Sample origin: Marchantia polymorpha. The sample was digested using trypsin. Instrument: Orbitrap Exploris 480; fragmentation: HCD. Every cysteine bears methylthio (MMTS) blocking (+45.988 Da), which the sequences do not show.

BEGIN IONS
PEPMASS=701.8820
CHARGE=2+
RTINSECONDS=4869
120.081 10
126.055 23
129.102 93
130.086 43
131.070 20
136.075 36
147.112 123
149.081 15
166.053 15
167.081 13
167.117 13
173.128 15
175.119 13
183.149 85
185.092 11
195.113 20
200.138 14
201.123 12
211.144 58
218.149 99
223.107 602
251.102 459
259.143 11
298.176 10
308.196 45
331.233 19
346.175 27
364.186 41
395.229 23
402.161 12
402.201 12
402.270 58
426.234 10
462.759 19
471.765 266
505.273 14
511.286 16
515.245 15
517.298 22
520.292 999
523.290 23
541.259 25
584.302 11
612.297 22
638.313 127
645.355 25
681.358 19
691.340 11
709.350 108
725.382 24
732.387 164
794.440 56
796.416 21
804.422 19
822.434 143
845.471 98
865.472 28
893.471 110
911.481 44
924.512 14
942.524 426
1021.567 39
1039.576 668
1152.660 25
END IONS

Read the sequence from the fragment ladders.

Since the precursor at m/z 701.8820 has charge 2+, its neutral mass is 1401.749 Da.

y ions: C-terminus first, starting mass water plus a proton (19.018):
y1 147.112: +128.094 = K
y2 218.149: +71.037 = A
y3 331.233: +113.084 = L/I
y4 402.270: +71.037 = A
y5 517.298: +115.028 = D
y6 645.355: +128.057 = Q
y7 732.387: +87.032 = S
y8 845.471: +113.084 = L/I
y9 942.524: +97.053 = P
y10 1039.576: +97.052 = P
y11 1152.660: +113.084 = L/I
Taking the last y ion from MH+ leaves 250.10 = possibly S + Y

b ions: N-terminus first, starting mass one proton (1.007):
b2 251.102: +250.095 = possibly S + Y
b3 364.186: +113.084 = L/I

Reading, N- to C-terminus: (250.095 Da)LPPLSQDALAK (unresolved stretches are given as masses). Read L as L or I.

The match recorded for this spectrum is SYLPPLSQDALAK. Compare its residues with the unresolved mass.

SY accounts for the 250.095 gap (calc. 250.095).
Whole peptide: calculated 1401.750 Da, measured 1401.749.

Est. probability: 99%
Fragment annotation:
147.112: y1
218.149: y2
331.233: y3
402.270: y4
517.298: y5
645.355: y6
732.387: y7
845.471: y8
942.524: y9
471.765: y9^2+
1039.576: y10
520.292: y10^2+
1152.660: y11
251.102: b2
364.186: b3
129.102: y1-18
130.086: y1-17
200.138: y2-18
201.123: y2-17
924.512: y9-18
462.759: y9-18^2+
1021.567: y10-18
511.286: y10-18^2+
346.175: b3-18
223.107: a2
167.117: internal PP-28
183.149: internal LP-28
195.113: internal PP
211.144: internal LP
298.176: internal PLS
308.196: internal LPP
395.229: internal PPLS
402.161: internal SQDA
426.234: internal PLSQ
523.290: internal PPLSQ
541.259: internal PLSQD
612.297: internal PLSQDA
638.313: internal PPLSQD
136.075: imm. Y